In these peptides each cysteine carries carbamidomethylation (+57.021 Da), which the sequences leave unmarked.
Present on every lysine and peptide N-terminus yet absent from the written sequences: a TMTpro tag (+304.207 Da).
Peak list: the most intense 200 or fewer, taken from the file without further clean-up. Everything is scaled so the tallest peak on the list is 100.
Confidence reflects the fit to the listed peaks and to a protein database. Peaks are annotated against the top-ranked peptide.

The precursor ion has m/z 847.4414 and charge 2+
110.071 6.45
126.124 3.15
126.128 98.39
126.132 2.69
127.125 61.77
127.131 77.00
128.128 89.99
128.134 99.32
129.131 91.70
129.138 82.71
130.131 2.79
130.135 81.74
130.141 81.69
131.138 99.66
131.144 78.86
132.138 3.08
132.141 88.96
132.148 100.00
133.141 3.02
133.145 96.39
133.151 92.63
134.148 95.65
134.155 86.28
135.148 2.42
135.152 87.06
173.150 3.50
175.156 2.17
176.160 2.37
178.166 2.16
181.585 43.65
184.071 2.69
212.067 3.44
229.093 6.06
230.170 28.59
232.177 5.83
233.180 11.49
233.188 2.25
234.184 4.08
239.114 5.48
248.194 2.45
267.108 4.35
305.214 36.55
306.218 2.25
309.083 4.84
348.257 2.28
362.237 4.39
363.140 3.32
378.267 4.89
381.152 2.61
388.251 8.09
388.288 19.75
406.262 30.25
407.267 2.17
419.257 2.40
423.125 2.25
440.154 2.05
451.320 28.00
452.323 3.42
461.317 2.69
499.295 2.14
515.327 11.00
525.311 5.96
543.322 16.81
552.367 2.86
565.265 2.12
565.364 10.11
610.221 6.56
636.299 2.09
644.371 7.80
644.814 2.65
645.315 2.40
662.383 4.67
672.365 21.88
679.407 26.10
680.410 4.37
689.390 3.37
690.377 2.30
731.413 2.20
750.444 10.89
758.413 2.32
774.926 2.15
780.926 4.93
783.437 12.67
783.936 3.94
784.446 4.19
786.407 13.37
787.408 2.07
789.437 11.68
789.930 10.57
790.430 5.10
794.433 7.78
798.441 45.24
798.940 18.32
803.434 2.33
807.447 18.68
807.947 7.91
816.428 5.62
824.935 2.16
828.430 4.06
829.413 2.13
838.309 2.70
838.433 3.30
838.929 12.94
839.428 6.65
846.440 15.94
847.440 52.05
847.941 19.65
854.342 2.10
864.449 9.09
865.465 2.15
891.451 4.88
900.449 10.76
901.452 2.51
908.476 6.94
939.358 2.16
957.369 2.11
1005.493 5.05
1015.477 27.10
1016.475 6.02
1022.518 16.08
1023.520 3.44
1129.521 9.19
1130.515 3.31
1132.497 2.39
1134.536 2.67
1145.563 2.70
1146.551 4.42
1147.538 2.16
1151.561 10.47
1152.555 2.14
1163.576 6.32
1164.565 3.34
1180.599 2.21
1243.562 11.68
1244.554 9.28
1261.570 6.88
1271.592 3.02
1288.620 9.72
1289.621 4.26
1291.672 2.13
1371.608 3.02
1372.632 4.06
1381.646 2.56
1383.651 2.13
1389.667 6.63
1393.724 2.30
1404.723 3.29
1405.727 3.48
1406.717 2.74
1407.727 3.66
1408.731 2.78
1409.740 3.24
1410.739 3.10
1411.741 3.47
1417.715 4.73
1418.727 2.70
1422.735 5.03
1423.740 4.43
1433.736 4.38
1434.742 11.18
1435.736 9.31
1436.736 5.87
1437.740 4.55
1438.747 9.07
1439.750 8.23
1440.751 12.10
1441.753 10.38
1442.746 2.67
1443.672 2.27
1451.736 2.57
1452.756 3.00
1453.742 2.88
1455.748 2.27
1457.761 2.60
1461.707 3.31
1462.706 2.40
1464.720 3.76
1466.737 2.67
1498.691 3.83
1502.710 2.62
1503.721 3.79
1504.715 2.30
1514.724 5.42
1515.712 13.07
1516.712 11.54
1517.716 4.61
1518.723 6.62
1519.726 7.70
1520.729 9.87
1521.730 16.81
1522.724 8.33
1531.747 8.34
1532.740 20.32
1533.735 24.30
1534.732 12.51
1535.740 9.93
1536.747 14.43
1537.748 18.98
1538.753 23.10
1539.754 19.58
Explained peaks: 110.071 -> Imm-H, 126.124 -> reporter, 126.128 -> reporter, 126.132 -> reporter, 127.125 -> reporter, 127.131 -> reporter, 128.128 -> reporter, 128.134 -> reporter, 129.131 -> reporter, 129.138 -> reporter, 130.131 -> reporter, 130.135 -> reporter, 130.141 -> reporter, 131.138 -> reporter, 131.144 -> reporter, 132.138 -> reporter, 132.141 -> reporter, 132.148 -> reporter, 133.141 -> reporter, 133.145 -> reporter, 133.151 -> reporter, 134.148 -> reporter, 134.155 -> reporter, 135.148 -> reporter, 135.152 -> reporter, 305.214 -> intact tag, 306.218 -> intact tag 13C, 363.140 -> HEN-H2O internal, 378.267 -> a1, 381.152 -> HEN internal, 406.262 -> b1, 407.267 -> b1 13C, 451.320 -> y1, 452.323 -> y1 13C, 515.327 -> a2, 525.311 -> b2-H2O, 543.322 -> b2, 565.265 -> b7++, 565.364 -> y2, 636.299 -> y8-NH3++, 644.371 -> a3, 644.814 -> y8++, 645.315 -> y8++ 13C, 662.383 -> y3-NH3, 672.365 -> b3, 679.407 -> y3, 680.410 -> y3 13C, 758.413 -> a4, 786.407 -> b4, 787.408 -> b4 13C, 794.433 -> y4, 838.433 -> prec-H2O++, 838.929 -> prec-NH3++, 839.428 -> prec-NH3++ 13C, 847.440 -> prec++, 847.941 -> prec++ 13C, 891.451 -> y5-NH3, 900.449 -> b5, 901.452 -> b5 13C, 908.476 -> y5, 1005.493 -> y6-NH3, 1015.477 -> b6, 1016.475 -> b6 13C, 1022.518 -> y6, 1023.520 -> y6 13C, 1129.521 -> b7, 1130.515 -> b7 13C, 1134.536 -> y7-NH3, 1151.561 -> y7, 1152.555 -> y7 13C, 1243.562 -> b8, 1271.592 -> y8-NH3, 1288.620 -> y8, 1289.621 -> y8 13C
Leading candidate: THENNDNNK, 99%
Precursor mass error: +0.3 ppm; Intensity explained: 71%; Protein: Protein CINCH (PF3D7_0407800, Q9U0K8); Position in protein: 1569-1577

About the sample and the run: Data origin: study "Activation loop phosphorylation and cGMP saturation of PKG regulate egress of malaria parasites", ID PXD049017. Sample organism: Plasmodium falciparum 3D7. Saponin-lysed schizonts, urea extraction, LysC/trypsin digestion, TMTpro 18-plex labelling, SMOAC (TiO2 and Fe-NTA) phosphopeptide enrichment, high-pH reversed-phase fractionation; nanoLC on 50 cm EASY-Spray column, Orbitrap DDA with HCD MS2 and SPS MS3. Digestion: trypsin. Instrument: Orbitrap Eclipse; fragmentation: HCD.